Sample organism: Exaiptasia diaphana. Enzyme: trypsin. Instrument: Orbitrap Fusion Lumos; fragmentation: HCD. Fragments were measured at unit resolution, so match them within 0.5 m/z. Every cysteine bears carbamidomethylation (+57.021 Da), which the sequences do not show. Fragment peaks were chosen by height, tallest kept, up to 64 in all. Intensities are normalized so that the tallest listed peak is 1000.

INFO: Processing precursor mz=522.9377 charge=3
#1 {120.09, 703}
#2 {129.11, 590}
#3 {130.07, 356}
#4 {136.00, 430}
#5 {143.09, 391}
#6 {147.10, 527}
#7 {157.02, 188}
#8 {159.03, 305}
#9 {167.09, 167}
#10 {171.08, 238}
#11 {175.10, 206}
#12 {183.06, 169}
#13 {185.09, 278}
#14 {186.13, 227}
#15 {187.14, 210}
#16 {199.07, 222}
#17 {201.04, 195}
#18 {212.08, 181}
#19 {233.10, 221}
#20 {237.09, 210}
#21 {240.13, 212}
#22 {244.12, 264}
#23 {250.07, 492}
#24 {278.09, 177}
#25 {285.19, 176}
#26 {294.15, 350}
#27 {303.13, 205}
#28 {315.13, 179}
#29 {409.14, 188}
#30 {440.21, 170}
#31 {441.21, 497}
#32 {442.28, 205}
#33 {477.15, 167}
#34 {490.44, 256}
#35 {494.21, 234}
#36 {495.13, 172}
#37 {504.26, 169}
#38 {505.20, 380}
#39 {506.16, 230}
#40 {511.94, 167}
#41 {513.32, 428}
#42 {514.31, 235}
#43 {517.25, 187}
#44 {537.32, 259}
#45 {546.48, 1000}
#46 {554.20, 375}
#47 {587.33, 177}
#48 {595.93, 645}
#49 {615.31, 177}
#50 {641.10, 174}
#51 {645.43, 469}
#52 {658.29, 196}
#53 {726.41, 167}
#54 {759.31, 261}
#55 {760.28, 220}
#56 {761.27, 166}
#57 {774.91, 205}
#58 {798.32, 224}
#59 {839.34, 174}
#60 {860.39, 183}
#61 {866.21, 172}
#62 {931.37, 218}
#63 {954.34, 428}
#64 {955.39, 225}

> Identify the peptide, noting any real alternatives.
1. NYVVHDGDIIFFK 99%

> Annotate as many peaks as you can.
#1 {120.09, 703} [Imm-F]
#2 {129.11, 590} [y_1-18]
#3 {130.07, 356} [none]
#4 {136.00, 430} [Imm-Y]
#5 {143.09, 391} [none]
#6 {147.10, 527} [y_1]
#7 {157.02, 188} [none]
#8 {159.03, 305} [none]
#9 {167.09, 167} [none]
#10 {171.08, 238} [none]
#11 {175.10, 206} [none]
#12 {183.06, 169} [none]
#13 {185.09, 278} [none]
#14 {186.13, 227} [none]
#15 {187.14, 210} [none]
#16 {199.07, 222} [none]
#17 {201.04, 195} [none]
#18 {212.08, 181} [none]
#19 {233.10, 221} [none]
#20 {237.09, 210} [none]
#21 {240.13, 212} [none]
#22 {244.12, 264} [none]
#23 {250.07, 492} [a_2]
#24 {278.09, 177} [b_2]
#25 {285.19, 176} [none]
#26 {294.15, 350} [y_2]
#27 {303.13, 205} [none]
#28 {315.13, 179} [none]
#29 {409.14, 188} [none]
#30 {440.21, 170} [none]
#31 {441.21, 497} [y_3]
#32 {442.28, 205} [y_3 iso1]
#33 {477.15, 167} [none]
#34 {490.44, 256} [none]
#35 {494.21, 234} [none]
#36 {495.13, 172} [none]
#37 {504.26, 169} [none]
#38 {505.20, 380} [none]
#39 {506.16, 230} [none]
#40 {511.94, 167} [none]
#41 {513.32, 428} [none]
#42 {514.31, 235} [none]
#43 {517.25, 187} [none]
#44 {537.32, 259} [y_9-18^2 or y_4-17]
#45 {546.48, 1000} [y_9^2]
#46 {554.20, 375} [y_4]
#47 {587.33, 177} [none]
#48 {595.93, 645} [y_10^2]
#49 {615.31, 177} [none]
#50 {641.10, 174} [none]
#51 {645.43, 469} [y_11^2]
#52 {658.29, 196} [none]
#53 {726.41, 167} [none]
#54 {759.31, 261} [none]
#55 {760.28, 220} [none]
#56 {761.27, 166} [none]
#57 {774.91, 205} [none]
#58 {798.32, 224} [none]
#59 {839.34, 174} [y_7]
#60 {860.39, 183} [none]
#61 {866.21, 172} [none]
#62 {931.37, 218} [none]
#63 {954.34, 428} [y_8]
#64 {955.39, 225} [y_8 iso1]

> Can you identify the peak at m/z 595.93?
m/z 595.93 corresponds to y_10^2, i.e. the last 10 residues (VHDGDIIFFK), charge 2+.